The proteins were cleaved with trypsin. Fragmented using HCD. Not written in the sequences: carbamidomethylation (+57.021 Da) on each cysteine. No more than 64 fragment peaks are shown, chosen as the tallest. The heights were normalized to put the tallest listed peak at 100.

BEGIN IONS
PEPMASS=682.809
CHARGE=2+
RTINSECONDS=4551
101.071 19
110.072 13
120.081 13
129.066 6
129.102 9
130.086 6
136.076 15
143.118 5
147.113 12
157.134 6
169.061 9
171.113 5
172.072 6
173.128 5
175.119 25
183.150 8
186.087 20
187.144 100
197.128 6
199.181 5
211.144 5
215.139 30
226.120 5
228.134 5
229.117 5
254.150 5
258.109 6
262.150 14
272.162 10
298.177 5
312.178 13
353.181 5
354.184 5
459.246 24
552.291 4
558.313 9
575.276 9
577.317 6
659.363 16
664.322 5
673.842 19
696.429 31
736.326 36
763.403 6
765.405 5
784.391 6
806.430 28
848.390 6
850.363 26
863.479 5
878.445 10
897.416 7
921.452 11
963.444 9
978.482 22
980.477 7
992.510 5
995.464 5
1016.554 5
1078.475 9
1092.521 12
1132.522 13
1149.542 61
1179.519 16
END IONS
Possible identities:
* GQTDINPFDDSR (0.99)
Calculated mass: 1363.6004 Da
Share of listed intensity explained: 23%
Cleavages seen: 7 of 11
Neutral mass: 1363.603 Da
Residues the ladder does not order: G1-Q2, P7-D10
Fragment assignments: imm. Q = 101.07, imm. F = 120.08, b2-NH3+ = 169.06, y1+ = 175.12, b2+ = 186.09, y2+ = 262.15, y6+ = 736.33, y7+ = 850.36, y8+ = 963.44, y9+ = 1078.48, y10+ = 1179.52